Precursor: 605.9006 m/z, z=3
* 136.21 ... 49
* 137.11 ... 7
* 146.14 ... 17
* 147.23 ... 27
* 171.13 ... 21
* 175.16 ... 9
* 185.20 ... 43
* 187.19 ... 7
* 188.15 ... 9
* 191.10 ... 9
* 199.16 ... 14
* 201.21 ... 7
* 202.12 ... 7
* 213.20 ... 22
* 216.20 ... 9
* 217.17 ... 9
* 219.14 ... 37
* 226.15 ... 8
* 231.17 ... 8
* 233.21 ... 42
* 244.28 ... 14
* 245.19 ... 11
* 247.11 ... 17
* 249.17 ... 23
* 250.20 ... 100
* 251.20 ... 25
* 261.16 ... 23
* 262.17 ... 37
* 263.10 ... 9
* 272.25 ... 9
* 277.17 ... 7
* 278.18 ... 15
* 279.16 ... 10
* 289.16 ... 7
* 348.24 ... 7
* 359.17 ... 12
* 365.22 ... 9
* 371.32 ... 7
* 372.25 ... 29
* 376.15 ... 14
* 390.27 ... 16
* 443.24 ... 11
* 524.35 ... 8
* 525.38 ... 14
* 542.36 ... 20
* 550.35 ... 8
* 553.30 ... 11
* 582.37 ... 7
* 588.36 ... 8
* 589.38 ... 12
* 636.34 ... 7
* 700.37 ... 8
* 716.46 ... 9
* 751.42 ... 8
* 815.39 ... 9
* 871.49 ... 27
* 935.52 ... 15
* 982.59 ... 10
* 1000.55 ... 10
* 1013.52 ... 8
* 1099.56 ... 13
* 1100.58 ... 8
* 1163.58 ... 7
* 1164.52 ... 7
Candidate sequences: {"NYDMESNM[Oxidation]DM[Oxidation]YKDK": "98%"}
Formula: C73H110N18O30S3
Precursor mass error: +0.1 ppm
Matched intensity: 38%
Bonds covered: 9 of 13
Species: Apis mellifera
Neutral mass: 1814.680 Da
Fragment matches:
136.21 → imm. Y
147.23 → y1+
250.20 → a2+
261.16 → b2-NH3+
262.17 → y2+
277.17 → y4++
278.18 → b2+
365.22 → a3+
372.25 → y3-H2O+
376.15 → b3-NH3+
390.27 → y3+
524.35 → b4+
553.30 → y4+
582.37 → y9++
636.34 → b5-NH3+
700.37 → y5+
815.39 → y6+
1163.58 → y9+

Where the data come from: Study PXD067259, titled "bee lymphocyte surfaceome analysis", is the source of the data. Material from Apis mellifera was analysed. enzyme=trypsin. Which instrument and fragmentation? Orbitrap Exploris 240 and HCD. The fragment scans are low resolution (about ±0.5 m/z).